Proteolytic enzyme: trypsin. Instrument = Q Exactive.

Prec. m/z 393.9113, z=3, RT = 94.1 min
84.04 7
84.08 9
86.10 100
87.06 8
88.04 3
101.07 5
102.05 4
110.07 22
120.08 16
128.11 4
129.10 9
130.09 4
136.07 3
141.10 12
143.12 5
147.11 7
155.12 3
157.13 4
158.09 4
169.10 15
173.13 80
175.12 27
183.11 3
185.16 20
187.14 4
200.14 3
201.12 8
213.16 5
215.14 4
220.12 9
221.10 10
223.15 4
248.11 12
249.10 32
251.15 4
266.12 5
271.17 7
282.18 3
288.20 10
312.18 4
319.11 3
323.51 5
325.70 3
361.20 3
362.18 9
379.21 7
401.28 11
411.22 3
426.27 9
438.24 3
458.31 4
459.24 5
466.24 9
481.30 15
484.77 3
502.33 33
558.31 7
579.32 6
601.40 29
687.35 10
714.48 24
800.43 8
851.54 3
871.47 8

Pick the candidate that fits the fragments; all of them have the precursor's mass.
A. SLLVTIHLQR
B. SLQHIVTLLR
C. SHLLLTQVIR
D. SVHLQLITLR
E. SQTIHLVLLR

B
b and y ions matched to peaks: 2 for A, 11 for B, 2 for C, 3 for D and 3 for E.

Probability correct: 0.99
Marked peaks:
y1: 175.12
y2: 288.20
y3: 401.28
y4: 502.33
y5: 601.40
y6: 714.48
y7: 851.54
y7++: 426.27
b2: 201.12
b4: 466.24
b5: 579.32
y1-NH3: 158.09
y2-NH3: 271.17
y8-H2O++: 481.30
b2-H2O: 183.11
a2: 173.13
a4: 438.24
int. IV-CO: 185.16
int. TL-CO: 187.14
int. IV: 213.16
int. TL: 215.14
int. HI-CO: 223.15
int. HI: 251.15
int. QH: 266.12
int. LQH: 379.21
Imm-Q-NH3: 84.04
Imm-L/I: 86.10
Imm-Q: 101.07
Imm-H: 110.07